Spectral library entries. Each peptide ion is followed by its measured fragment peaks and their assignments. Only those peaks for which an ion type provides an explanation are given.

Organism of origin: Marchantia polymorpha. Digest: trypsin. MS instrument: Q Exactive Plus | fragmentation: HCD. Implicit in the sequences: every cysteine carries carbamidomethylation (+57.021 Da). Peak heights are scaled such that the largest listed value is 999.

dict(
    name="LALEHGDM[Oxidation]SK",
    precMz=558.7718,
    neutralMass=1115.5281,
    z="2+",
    x=[102.055, 110.071, 129.102, 130.086, 147.112, 157.133, 185.128, 215.139, 234.144, 243.132, 298.211, 314.170, 345.646, 381.178, 401.164, 410.164, 434.710, 466.709, 470.227, 489.226, 493.222, 502.229, 526.770, 553.224, 564.309, 626.290, 690.277, 736.359, 755.332, 819.323, 868.410, 932.414],
    intensity=[252, 281, 864, 389, 752, 558, 999, 128, 155, 137, 266, 117, 470, 139, 172, 152, 195, 701, 384, 156, 121, 661, 701, 404, 111, 311, 610, 126, 202, 244, 210, 294],
    ann=["E immonium", "H immonium", "y1-H2O", "y1-NH3", "y1", "a2", "b2", "internal-LE-CO", "y2", "internal-LE", "b3", "internal-ALE", "y6^2", "y3", "y7-H2O^2", "y7^2", "y8-CH4SO^2", "y8^2", "y9-CH4SO^2", "y5-CH4SO", "y9-H2O^2", "y9^2", "parent-CH4SO^2", "y5", "b5", "y6-CH4SO", "y6", "b7", "y7-CH4SO", "y7", "y8-CH4SO", "y8"]
)
Posterior probability: 0.99

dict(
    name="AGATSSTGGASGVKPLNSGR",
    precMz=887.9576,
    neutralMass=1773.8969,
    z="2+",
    x=[175.119, 558.250, 600.332, 643.351, 694.364, 737.879, 738.384, 771.445, 788.407, 878.940, 927.537, 1014.569, 1142.636, 1199.654, 1300.690, 1387.717, 1474.755],
    intensity=[134, 148, 120, 999, 112, 128, 131, 364, 232, 348, 321, 315, 176, 455, 221, 203, 194],
    ann=["y1", "b7-H2O", "y13^2", "y6", "y15^2", "y16^2", "y16^2 isotope", "y7", "y17^2", "parent-H2O^2", "y9", "y10", "y12", "y13", "y14", "y15", "y16"]
)
Posterior probability: 0.99

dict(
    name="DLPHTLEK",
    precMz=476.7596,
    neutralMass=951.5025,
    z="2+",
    x=[102.055, 110.071, 129.102, 130.086, 147.113, 197.128, 201.123, 207.125, 215.138, 229.118, 235.119, 258.143, 276.155, 305.171, 314.176, 336.166, 353.697, 362.702, 389.239, 419.243, 449.250, 463.230, 467.756, 472.277, 490.286, 578.293, 609.336, 627.345, 659.351, 706.387, 724.398, 806.397],
    intensity=[31, 48, 152, 112, 164, 16, 999, 26, 19, 83, 180, 39, 43, 22, 100, 36, 150, 795, 32, 44, 37, 18, 20, 26, 163, 105, 21, 147, 17, 62, 531, 17],
    ann=["E immonium", "H immonium", "y1-H2O", "y1-NH3", "y1", "internal-TL-H2O", "a2", "internal-PH-CO", "internal-TL", "b2", "internal-PH", "y2-H2O", "y2", "y5-H2O^2", "y5^2", "internal-PHT", "y6-H2O^2", "y6^2", "y3", "y7^2", "internal-LPHT", "b4", "parent-H2O^2", "y4-H2O", "y4", "internal-PHTLE", "y5-H2O", "y5", "b6-H2O", "y6-H2O", "y6", "b7"]
)
Posterior probability: 0.99